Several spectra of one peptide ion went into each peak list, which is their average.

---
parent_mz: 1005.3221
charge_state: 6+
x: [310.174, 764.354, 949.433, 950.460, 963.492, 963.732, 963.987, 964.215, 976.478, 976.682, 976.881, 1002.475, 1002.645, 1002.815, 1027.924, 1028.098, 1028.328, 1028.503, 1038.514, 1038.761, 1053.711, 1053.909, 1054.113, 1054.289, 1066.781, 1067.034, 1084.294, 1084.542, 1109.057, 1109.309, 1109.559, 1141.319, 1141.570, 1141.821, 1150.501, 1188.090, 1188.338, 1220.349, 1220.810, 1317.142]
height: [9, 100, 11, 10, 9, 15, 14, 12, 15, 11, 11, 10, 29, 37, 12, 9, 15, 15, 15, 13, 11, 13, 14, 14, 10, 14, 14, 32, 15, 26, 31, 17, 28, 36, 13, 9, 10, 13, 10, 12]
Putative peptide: GQPREPQVYTLPPSREEM[Oxidation]TKNQVSLTC[Carbamidomethyl]LVKGFYPSDIAVEWESNGQPENNYK - 30%; alternatively GQPREPQVYTLPPSREEMTKNQVSLTC[Carbamidomethyl]LVKGFYPSDIAVEW[Oxidation]ESNGQPENNYK - 10%
Peak assignments, assuming the first:
y2	310.174
y6	764.354
y8	949.433
parent-NH3^6	1002.475
parent-NH3^6 13C	1002.645
parent-NH3^6 13C2	1002.815
b9-NH3	1038.514
y10	1150.501

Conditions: Fragmented using HCD.